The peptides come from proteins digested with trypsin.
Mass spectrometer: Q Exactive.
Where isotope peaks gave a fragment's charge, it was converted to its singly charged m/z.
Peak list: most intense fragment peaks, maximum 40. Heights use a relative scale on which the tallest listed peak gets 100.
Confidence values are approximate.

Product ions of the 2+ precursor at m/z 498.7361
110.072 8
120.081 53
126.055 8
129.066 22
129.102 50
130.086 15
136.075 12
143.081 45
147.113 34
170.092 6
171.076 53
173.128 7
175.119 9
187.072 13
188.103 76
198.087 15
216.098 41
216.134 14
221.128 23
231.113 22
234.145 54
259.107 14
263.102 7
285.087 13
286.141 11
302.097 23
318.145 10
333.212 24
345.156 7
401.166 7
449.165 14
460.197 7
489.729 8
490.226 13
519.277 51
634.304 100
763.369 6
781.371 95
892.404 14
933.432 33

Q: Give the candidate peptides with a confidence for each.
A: NTFDGEVSK - 99%

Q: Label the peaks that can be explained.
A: y6 (634.304); y7 (781.371); a2 (188.103); y2 (234.145); imm(F) (120.081); y5 (519.277); y1-H2O (129.102); b2 (216.098); y1 (147.113); y3 (333.212); internal DGE (302.097); y1-NH3 (130.086); b2-H2O (198.087); y2-H2O (216.134); internal FDGE (449.165); internal GE (187.072); precursor-NH3++ (490.226); internal GEV (286.141); precursor-H2O++ (489.729); internal FD (263.102); internal DGEV (401.166); b3-H2O (345.156); y7-H2O (763.369)

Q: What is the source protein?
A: Protein disulfide-isomerase (p4hb, A0A0R4IPV5), residues 212 to 220.